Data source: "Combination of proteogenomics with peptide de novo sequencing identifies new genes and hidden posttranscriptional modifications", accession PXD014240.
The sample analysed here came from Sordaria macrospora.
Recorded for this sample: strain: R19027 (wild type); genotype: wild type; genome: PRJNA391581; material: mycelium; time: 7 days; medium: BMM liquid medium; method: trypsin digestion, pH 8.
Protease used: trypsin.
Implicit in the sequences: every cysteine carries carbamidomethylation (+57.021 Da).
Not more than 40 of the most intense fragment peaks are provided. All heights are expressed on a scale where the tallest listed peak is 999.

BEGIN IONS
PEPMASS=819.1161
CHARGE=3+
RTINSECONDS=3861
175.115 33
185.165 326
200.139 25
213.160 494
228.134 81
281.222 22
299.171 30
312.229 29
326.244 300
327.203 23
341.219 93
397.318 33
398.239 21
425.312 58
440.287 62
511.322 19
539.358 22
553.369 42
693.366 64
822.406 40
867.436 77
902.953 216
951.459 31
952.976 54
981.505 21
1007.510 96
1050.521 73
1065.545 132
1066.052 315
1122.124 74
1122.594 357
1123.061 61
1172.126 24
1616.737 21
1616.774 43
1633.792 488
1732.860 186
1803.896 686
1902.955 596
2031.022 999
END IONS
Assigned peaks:
m/z 693.366: y5
m/z 822.406: y6 +E
m/z 951.459: y7 +E
m/z 1050.521: y8 +V
m/z 1633.792: y13
m/z 1732.860: y14 +V
m/z 1803.896: y15 +A
m/z 1902.955: y16 +V
m/z 2031.022: y17 +Q
m/z 1065.545: y18^2 +V
m/z 213.160: b2 +IV
m/z 326.244: b3 +L
m/z 425.312: b4 +V
m/z 553.369: b5 +Q
m/z 1616.774: y13-17
m/z 1007.510: y17-17^2
m/z 185.165: a2
m/z 397.318: a4
m/z 200.139: internal-VQ-28
m/z 228.134: internal-VQ
m/z 299.171: internal-QVA
m/z 312.229: internal-VLV
m/z 327.203: internal-VQV
m/z 341.219: internal-LVQ
m/z 398.239: internal-VQVA
m/z 440.287: internal-VLVQ
m/z 1066.052: y18^2 13C
Match: IVLVQVAVPSRQDVEEYQNLR (confidence 0.99)
Modified residues: none | Calculated mass: 2454.3231 Da | Mass error: +1.4 ppm | Explained intensity: 84% | Bonds covered: 11 of 20 | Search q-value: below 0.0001 | Source protein: Trehalose-6-phosphate synthase (SMACR_06043, A0A8S8ZHB7) | Location: 316-336